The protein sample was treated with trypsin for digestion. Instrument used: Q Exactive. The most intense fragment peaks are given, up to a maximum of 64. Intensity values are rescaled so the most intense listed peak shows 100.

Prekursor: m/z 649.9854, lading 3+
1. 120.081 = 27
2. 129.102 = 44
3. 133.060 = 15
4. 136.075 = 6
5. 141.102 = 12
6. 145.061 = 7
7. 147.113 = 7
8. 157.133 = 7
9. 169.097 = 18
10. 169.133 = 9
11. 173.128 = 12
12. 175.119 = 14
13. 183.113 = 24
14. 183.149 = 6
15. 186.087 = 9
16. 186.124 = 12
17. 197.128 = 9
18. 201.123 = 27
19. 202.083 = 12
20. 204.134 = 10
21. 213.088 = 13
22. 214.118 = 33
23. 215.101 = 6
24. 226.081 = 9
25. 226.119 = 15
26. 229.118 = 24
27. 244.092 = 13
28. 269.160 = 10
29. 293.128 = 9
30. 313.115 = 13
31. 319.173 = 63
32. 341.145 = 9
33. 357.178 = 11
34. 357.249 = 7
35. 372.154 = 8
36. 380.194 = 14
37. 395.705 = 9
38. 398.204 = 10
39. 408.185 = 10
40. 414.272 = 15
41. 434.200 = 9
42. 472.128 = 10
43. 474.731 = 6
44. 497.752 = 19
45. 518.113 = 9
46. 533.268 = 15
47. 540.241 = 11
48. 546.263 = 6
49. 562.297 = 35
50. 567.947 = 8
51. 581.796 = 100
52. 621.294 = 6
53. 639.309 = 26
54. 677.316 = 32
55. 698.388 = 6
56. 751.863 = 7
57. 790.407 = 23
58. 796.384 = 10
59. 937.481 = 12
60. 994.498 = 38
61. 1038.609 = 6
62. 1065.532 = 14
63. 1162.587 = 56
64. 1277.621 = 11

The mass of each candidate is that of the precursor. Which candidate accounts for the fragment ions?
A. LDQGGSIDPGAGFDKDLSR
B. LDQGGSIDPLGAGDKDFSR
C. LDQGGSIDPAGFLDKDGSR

Answer: C
Number of matched b and y ions: 11 for A, 10 for B and 19 for C.

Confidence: 99%
Peaks accounted for: 581.796 y11 2+, 319.173 y3, 1162.587 y11, 994.498 y9, 562.297 y5, 677.316 y6, 201.123 a2, 120.081 imm(F), 639.309 y12 2+, 229.118 b2, 790.407 y7, 497.752 y9 2+, 169.097 int. PA, 533.268 y10 2+, 226.119 int. PAG, 1065.532 y10, 175.119 y1, 213.088 int. DP, 244.092 int. DQ, 937.481 y8, 141.102 int. PA-CO, 202.083 int. GGS, 540.241 b6-H2O, 1277.621 y12, 357.178 b3, 796.384 y16 2+, 434.200 y4, 341.145 int. DPAG, 186.087 int. QG, 395.705 y7 2+, 145.061 int. GS